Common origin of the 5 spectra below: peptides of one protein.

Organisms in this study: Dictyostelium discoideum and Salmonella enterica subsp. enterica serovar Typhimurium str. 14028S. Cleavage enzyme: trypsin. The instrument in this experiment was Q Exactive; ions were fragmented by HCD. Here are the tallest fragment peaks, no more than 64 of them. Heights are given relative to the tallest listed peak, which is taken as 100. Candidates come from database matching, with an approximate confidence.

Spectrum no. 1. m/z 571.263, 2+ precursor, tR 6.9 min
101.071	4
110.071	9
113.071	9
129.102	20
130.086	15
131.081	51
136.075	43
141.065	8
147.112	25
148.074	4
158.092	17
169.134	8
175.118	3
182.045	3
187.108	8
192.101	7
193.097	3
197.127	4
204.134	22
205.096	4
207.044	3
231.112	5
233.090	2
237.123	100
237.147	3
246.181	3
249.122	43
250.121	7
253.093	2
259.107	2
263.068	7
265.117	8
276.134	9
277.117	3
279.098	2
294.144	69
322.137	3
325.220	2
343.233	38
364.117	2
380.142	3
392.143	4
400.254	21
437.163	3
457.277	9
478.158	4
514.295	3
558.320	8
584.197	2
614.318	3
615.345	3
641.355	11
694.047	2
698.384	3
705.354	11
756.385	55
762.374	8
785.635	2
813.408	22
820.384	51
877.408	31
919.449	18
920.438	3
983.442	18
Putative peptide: [Carbamidomethyl]-TYDM[Oxidation]TNPVK (fairly confident, 85%); alternatively another sequence or form (doubtful, 15%)
Fragment ions:
| m/z | ion |
|---|---|
| 129.102 | y1-H2O |
| 130.086 | y1-NH3 |
| 131.081 | a1 |
| 136.075 | immonium Y |
| 147.112 | y1 |
| 246.181 | y2 |
| 294.144 | a2 |
| 322.137 | b2 |
| 325.220 | y3-H2O |
| 343.233 | y3 |
| 364.117 | int. DM[Oxidation]T |
| 437.163 | b3 |
| 457.277 | y4 |
| 478.158 | int. DM[Oxidation]TN |
| 558.320 | y5 |
| 584.197 | b4 |
| 641.355 | y6-CH4SO |
| 705.354 | y6 |
| 756.385 | y7-CH4SO |
| 820.384 | y7 |
| 919.449 | y8-CH4SO |
| 983.442 | y8 |

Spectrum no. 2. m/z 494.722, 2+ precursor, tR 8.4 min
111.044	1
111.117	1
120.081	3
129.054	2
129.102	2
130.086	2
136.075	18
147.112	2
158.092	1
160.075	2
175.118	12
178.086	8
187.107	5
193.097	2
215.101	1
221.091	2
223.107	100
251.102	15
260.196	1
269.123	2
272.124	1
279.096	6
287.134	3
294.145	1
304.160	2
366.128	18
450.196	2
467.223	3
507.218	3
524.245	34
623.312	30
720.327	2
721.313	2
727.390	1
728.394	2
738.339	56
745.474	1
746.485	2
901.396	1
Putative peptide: SYDVGYER (confident, 99%)
Fragment ions:
| m/z | ion |
|---|---|
| 136.075 | immonium Y |
| 158.092 | y1-NH3 |
| 175.118 | y1 |
| 187.107 | int. DV-CO |
| 193.097 | int. GY-CO |
| 215.101 | int. DV |
| 221.091 | int. GY |
| 223.107 | a2 |
| 251.102 | b2 |
| 272.124 | int. DVG |
| 279.096 | int. YD |
| 287.134 | y2-NH3 |
| 304.160 | y2 |
| 366.128 | b3 |
| 450.196 | y3-NH3 |
| 467.223 | y3 |
| 507.218 | y4-NH3 |
| 524.245 | y4 |
| 623.312 | y5 |
| 720.327 | y6-H2O |
| 721.313 | y6-NH3 |
| 738.339 | y6 |
| 901.396 | y7 |

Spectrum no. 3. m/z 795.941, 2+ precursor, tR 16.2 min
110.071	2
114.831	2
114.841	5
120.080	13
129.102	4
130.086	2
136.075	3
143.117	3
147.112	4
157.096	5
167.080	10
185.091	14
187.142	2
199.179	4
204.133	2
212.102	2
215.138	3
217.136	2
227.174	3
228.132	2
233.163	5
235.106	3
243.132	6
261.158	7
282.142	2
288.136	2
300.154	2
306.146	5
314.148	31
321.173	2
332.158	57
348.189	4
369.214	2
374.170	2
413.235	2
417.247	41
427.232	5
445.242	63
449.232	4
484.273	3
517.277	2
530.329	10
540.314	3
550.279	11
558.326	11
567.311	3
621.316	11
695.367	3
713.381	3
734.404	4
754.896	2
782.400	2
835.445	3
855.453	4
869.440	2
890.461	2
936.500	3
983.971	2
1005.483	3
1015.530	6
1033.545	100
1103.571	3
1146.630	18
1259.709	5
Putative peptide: PSFIIPTTIATQSSK (confident, 99%)
Fragment ions:
| m/z | ion |
|---|---|
| 120.080 | immonium F |
| 129.102 | y1-H2O |
| 130.086 | y1-NH3 |
| 147.112 | y1 |
| 157.096 | a2 |
| 167.080 | b2-H2O |
| 185.091 | b2 |
| 187.142 | int. TI-CO |
| 199.179 | int. II-CO |
| 215.138 | int. TI |
| 227.174 | int. II |
| 233.163 | int. FI-CO |
| 235.106 | int. SF |
| 261.158 | int. FI |
| 282.142 | int. PTT-H2O |
| 300.154 | int. PTT |
| 314.148 | b3-H2O |
| 321.173 | y3 |
| 332.158 | b3 |
| 348.189 | int. SFI |
| 413.235 | int. IPTT |
| 417.247 | a4 |
| 427.232 | b4-H2O |
| 445.242 | b4 |
| 449.232 | y4 |
| 484.273 | int. PTTIA |
| 517.277 | y10++ |
| 530.329 | a5 |
| 540.314 | b5-H2O |
| 550.279 | y5 |
| 558.326 | b5 |
| 621.316 | y6 |
| 734.404 | y7 |
| 835.445 | y8 |
| 936.500 | y9 |
| 1015.530 | y10-H2O |
| 1033.545 | y10 |
| 1146.630 | y11 |
| 1259.709 | y12 |

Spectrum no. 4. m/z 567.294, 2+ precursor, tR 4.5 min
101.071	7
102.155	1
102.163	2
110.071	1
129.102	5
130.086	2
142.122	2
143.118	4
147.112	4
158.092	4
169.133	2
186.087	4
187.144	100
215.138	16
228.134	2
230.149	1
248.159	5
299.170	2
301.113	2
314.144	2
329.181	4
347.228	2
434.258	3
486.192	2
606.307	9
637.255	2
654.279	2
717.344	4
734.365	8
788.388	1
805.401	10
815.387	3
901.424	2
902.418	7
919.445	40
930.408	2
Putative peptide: TINAQD[Carbamidomethyl]SVTK (fairly confident, 90%)
Fragment ions:
| m/z | ion |
|---|---|
| 101.071 | immonium Q |
| 129.102 | y1-H2O |
| 130.086 | y1-NH3 |
| 147.112 | y1 |
| 158.092 | int. NA-CO |
| 186.087 | int. NA |
| 187.144 | a2 |
| 215.138 | b2 |
| 228.134 | int. IN |
| 230.149 | y2-H2O |
| 248.159 | y2 |
| 299.170 | int. INA |
| 301.113 | int. QD[Carbamidomethyl] |
| 314.144 | int. NAQ |
| 329.181 | b3 |
| 347.228 | y3 |
| 434.258 | y4 |
| 486.192 | int. NAQD[Carbamidomethyl] |
| 606.307 | y5 |
| 717.344 | y6-NH3 |
| 734.365 | y6 |
| 805.401 | y7 |
| 902.418 | y8-NH3 |
| 919.445 | y8 |

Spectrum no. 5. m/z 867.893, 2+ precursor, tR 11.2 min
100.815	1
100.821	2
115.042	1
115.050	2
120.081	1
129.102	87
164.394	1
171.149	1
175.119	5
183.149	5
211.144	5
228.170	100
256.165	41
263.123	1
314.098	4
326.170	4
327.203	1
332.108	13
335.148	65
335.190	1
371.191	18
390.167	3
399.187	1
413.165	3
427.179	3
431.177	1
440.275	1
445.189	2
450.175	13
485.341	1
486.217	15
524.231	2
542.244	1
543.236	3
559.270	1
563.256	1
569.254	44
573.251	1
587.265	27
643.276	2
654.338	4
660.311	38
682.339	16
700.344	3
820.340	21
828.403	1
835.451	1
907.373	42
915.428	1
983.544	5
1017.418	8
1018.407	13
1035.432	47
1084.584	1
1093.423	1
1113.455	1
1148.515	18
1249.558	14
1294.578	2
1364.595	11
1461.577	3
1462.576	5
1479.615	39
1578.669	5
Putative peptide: [Carbamidomethyl]-VVDDTIQSC[Carbamidomethyl]PIDC[Carbamidomethyl]R (fairly confident, 85%); alternatively another sequence or form (doubtful, 15%)
Fragment ions:
| m/z | ion |
|---|---|
| 129.102 | a1 |
| 175.119 | y1 |
| 183.149 | int. PI-CO |
| 211.144 | int. PI |
| 228.170 | a2 |
| 256.165 | b2 |
| 314.098 | int. DDT-H2O |
| 326.170 | int. PID |
| 332.108 | int. DDT |
| 335.148 | y2 |
| 371.191 | b3 |
| 431.177 | int. VDDT |
| 445.189 | y7-H2O++ |
| 450.175 | y3 |
| 486.217 | b4 |
| 559.270 | a5 |
| 563.256 | y4 |
| 569.254 | b5-H2O |
| 587.265 | b5 |
| 660.311 | y5 |
| 682.339 | b6-H2O |
| 700.344 | b6 |
| 820.340 | y6 |
| 828.403 | b7 |
| 907.373 | y7 |
| 1017.418 | y8-H2O |
| 1018.407 | y8-NH3 |
| 1035.432 | y8 |
| 1148.515 | y9 |
| 1249.558 | y10 |
| 1364.595 | y11 |
| 1462.576 | y12-NH3 |
| 1479.615 | y12 |
| 1578.669 | y13 |

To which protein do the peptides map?
Actin-related protein 3 (arpC, P42528, Dictyostelium discoideum).

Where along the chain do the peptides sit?
PSFIIPTTIATQSSK (29-43), TYDMTNPVK (72-80), TINAQDSVTK (255-264), SYDVGYER (268-275), VVDDTIQSCPIDCR (299-312).

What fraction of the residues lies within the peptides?
Coverage 13% (56/418 residues).